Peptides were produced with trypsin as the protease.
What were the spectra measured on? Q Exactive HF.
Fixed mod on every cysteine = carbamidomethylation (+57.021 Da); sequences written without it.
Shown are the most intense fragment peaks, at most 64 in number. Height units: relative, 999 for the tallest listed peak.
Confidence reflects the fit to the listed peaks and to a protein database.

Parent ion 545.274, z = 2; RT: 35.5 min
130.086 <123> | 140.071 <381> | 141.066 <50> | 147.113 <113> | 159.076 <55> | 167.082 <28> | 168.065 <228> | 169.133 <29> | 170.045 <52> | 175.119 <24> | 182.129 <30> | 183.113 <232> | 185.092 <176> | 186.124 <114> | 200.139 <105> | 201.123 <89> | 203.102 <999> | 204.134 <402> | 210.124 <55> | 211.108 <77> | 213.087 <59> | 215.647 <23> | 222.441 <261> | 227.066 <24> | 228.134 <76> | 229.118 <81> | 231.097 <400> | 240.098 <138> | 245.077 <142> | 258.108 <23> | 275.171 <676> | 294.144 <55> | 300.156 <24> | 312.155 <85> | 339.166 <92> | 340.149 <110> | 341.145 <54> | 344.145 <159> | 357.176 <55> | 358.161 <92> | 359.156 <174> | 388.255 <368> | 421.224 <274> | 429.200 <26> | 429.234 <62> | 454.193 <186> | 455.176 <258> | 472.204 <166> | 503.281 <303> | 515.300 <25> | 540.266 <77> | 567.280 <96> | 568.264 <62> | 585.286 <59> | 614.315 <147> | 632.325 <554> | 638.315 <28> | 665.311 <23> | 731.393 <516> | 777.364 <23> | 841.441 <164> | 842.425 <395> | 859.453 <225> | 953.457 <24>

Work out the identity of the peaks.
y1 +K 147.113; y2 +G 204.134; y3 +A 275.171; y4 +I 388.255; y5 +D 503.281; y6 +E 632.325; y7 +V 731.393; y8 +Q 859.453; b2 +TE 231.097; b3 +Q 359.156; y1-NH3 130.086; y2-H2O 186.124; y6-H2O 614.315; y8-H2O 841.441; y8-NH3 842.425; y8-H2O^2 421.224; b2-H2O 213.087; b3-H2O 341.145; a2 203.102; int(QV-CO) 200.139; int(VE-CO) 201.123; int(VE-H2O) 211.108; int(ED-H2O) 227.066; int(QV) 228.134; int(VE) 229.118; int(EQ-H2O) 240.098; int(ED) 245.077; int(EQ) 258.108; int(DIA) 300.156; int(EQV-H2O) 339.166; int(EDI-H2O) 340.149; int(VED) 344.145; int(EQV) 357.176; int(EDI) 358.161; int(EDIA) 429.200; int(QVED) 472.204

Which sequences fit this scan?
TEQVEDIAGK (99%)

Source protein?
Succinate--CoA ligase [ADP-forming] subunit beta, mitochondrial (KK1_006815, A0A151U4C2), residues 101 to 110.

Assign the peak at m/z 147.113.
The annotation at m/z 147.113 is y1, which stands for the last residue (K), charge 1+.